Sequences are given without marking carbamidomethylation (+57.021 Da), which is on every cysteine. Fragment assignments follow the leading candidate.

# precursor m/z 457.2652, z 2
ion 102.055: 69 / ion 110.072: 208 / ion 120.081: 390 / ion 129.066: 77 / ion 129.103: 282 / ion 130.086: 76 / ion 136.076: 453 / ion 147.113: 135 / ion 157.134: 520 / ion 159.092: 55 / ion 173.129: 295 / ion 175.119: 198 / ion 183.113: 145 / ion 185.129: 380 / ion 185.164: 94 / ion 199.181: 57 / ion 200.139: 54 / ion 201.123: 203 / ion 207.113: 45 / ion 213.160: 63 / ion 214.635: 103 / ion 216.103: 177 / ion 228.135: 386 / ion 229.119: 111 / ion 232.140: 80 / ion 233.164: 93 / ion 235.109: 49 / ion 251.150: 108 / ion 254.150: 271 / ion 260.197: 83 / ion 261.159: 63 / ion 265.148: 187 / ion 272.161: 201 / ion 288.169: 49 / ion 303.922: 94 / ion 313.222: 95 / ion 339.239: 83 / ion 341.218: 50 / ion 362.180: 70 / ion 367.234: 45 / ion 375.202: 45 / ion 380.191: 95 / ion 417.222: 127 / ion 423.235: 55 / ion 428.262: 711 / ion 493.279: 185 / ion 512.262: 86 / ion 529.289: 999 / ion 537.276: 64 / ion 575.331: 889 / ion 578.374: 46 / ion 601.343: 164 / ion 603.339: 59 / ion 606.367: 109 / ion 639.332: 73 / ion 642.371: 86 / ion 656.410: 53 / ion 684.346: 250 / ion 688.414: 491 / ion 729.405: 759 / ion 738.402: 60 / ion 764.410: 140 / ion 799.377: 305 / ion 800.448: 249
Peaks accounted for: [(175.119, "y1"), (529.289, "y4"), (265.148, "y4^2"), (642.371, "y5"), (729.405, "y6"), (800.448, "y7"), (185.129, "b2"), (272.161, "b3"), (512.262, "y4-NH3"), (254.150, "b3-H2O"), (367.234, "b4-H2O"), (157.134, "a2"), (159.092, "immonium W")]
ID: LASLPAWR, probability 0.99
PTMs: none | Error: -2.5 ppm | Intensity explained: 33% | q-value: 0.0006 | Neutral mass: 912.516 Da | Order not fixed by the main ion series: P5-W7
Likely also present: HLEIIYAINQR (3+, m/z 457.26): b2 251.150, b3 380.191, y3 417.222, b4 493.279, y5 601.343, b5 606.367, y6 764.410

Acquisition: The sample comes from Mus musculus. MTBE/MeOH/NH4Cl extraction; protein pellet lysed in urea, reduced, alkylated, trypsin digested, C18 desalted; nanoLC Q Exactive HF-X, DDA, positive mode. Sample details: genotype: wild type; health: healthy. Proteolytic enzyme: trypsin. MS instrument: Q Exactive HF-X | fragmentation: HCD.